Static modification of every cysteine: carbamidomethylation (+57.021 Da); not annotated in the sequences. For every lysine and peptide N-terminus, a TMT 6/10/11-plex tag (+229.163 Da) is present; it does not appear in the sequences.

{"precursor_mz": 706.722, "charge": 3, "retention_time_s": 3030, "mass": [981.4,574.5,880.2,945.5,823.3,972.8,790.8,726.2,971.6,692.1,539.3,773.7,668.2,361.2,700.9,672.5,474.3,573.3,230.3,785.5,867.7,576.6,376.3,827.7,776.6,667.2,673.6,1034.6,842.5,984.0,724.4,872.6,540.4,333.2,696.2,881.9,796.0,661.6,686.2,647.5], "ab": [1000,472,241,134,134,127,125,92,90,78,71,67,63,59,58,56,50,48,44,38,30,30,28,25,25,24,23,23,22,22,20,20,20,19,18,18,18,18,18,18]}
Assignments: 361.2: b(1), 376.3: y(1), 474.3: b(2), 539.3: y(2), 540.4: y(2) isotope, 573.3: b(3), 574.5: y(8)++, 667.2: y(10)++, 668.2: y(3), 672.5: b(4), 673.6: b(4) isotope, 726.2: b(12)++, 785.5: b(5), 790.8: b(13)++, 823.3: y(13)++, 842.5: b(6), 971.6: b(7), 1034.6: y(7)
Peptide: MIVVLGEIGGTEEYK with a sodium ion in place of a proton (+21.982 Da); the site is not settled
Confidence: highly likely, 90%
Protein match: ATP-citrate synthase (ACLY, P53396)

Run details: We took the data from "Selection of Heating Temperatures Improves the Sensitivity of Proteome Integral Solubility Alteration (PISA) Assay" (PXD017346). Organism: Homo sapiens. The study evaluates how the choice of heating temperatures affects the sensitivity of the proteome integral solubility alteration (PISA) thermal shift assay. Human cell line lysate was treated with a ligand (here 10 mM NAD) or control, heated at selected temperatures (52 and 54 °C), and the soluble fractions were compared by TMT-based quantitative proteomics. Sample conditions: material: cell line lysate. Digestion enzyme: trypsin. Instrument = Orbitrap Fusion; fragmentation = CID. MS2 resolution: low (0.5 m/z tolerance).